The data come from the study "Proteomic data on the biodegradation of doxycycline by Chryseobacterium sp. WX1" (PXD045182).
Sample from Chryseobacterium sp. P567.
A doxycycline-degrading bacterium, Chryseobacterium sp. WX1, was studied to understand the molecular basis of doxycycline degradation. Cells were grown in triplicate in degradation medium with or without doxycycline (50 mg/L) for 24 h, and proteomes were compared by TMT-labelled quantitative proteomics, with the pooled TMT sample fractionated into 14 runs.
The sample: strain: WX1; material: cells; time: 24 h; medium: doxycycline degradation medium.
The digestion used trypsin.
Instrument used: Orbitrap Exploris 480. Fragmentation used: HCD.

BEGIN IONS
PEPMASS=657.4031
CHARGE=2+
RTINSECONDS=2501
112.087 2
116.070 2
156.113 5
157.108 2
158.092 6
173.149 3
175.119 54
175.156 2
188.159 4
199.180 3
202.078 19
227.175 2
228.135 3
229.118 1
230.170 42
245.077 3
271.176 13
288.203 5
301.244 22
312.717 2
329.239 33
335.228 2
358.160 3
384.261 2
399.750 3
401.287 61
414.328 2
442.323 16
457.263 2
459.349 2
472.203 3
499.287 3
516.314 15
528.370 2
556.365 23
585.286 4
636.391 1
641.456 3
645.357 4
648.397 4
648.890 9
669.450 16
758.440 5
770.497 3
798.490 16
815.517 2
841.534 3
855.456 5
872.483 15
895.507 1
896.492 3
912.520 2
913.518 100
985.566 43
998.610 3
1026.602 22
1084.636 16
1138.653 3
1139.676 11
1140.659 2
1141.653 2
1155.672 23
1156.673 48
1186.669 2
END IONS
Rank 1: (tmt)-VLNLEDIIR, 0.99
PTMs: a TMT 6/10/11-plex tag on the N-terminus
Chemical formula: C56[13C]4H105N14[15N]O17
Monoisotopic mass: 1312.7917 Da
Share of listed intensity explained: 79%
Bonds covered: 8 of 8
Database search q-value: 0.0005
From protein: Glutamate--tRNA ligase (gltX, A0A411DTX1)
Position in protein: 170-178
Order not fixed by the main ion series: none
Fragment ions: 175.119 is y1 +R, 288.203 is y2 +I, 401.287 is y3 +I, 516.314 is y4 +D, 645.357 is y5 +E, 758.440 is y6 +L, 872.483 is y7 +N, 985.566 is y8 +L, 329.239 is b1 +(tmt)-V, 442.323 is b2 +L, 556.365 is b3 +N, 669.450 is b4 +L, 798.490 is b5 +E, 913.518 is b6 +D, 1026.602 is b7 +I, 1139.676 is b8 +I, 157.108 is y1-H2O, 158.092 is y1-NH3, 271.176 is y2-NH3, 384.261 is y3-NH3, 499.287 is y4-NH3, 855.456 is y7-NH3, 895.507 is b6-H2O, 896.492 is b6-NH3, 301.244 is a1, 414.328 is a2, 528.370 is a3, 641.456 is a4, 770.497 is a5, 998.610 is a7, 648.397 is precursor-H2O 2+, 648.890 is precursor-NH3 2+, 199.180 is int II-CO, 227.175 is int II, 228.135 is int LN, 229.118 is int DI, 245.077 is int ED, 358.160 is int LED, 472.203 is int NLED, 112.087 is immonium R-NH3, 230.170 is whole tag